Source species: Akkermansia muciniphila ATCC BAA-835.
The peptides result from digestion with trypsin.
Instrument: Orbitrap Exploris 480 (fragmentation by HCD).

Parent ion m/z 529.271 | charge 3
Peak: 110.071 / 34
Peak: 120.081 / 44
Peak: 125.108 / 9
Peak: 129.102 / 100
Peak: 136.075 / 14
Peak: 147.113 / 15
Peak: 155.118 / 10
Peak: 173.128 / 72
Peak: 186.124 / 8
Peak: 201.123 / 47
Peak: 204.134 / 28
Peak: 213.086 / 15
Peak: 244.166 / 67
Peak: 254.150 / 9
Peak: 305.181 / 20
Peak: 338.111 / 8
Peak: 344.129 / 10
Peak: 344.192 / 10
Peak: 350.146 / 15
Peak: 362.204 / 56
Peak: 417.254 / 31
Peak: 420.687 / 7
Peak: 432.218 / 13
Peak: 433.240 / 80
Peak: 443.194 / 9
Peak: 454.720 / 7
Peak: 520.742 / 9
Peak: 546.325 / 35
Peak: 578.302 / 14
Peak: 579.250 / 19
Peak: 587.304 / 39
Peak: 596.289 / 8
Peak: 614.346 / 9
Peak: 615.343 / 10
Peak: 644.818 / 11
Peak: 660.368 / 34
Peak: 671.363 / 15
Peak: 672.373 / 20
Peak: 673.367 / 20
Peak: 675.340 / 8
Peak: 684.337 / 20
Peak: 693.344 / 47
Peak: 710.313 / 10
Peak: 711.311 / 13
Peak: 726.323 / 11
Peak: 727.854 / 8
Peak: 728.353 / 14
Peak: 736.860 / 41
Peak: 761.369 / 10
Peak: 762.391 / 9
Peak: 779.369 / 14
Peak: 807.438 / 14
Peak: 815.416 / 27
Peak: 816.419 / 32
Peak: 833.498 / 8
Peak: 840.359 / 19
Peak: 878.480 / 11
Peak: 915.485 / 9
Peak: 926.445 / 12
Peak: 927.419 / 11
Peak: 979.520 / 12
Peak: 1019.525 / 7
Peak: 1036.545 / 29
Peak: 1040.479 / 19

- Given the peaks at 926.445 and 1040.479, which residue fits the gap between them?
  The residue matching the gap of 114.034 is asparagine (N), residue mass 114.043.

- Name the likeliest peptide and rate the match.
  LSPDHGTAFNLAGTGK (prob. 0.99)

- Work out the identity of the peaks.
  - y1-H2O, 129.102
- y5, 433.240
- a2, 173.128
- y4, 362.204
- y14++, 693.344
- b2, 201.123
- imm. F, 120.081
- y15++, 736.860
- y12++, 587.304
- y6, 546.325
- y7, 660.368
- imm. H, 110.071
- y11, 1036.545
- y2, 204.134
- y14-H2O++, 684.337
- y3, 305.181
- b10, 1040.479
- PDHGTA internal, 579.250
- PDH internal, 350.146
- PD internal, 213.086
- y1, 147.113
- y12-H2O++, 578.302
- y15-NH3++, 728.353
- y8, 807.438
- b8, 779.369
- y10, 979.520
- b9, 926.445
- y9, 878.480
- y13++, 644.818
- y4-H2O, 344.192
- b10++, 520.742
- y2-H2O, 186.124
- y15-H2O++, 727.854
- y11-NH3, 1019.525
- b9-H2O++, 454.720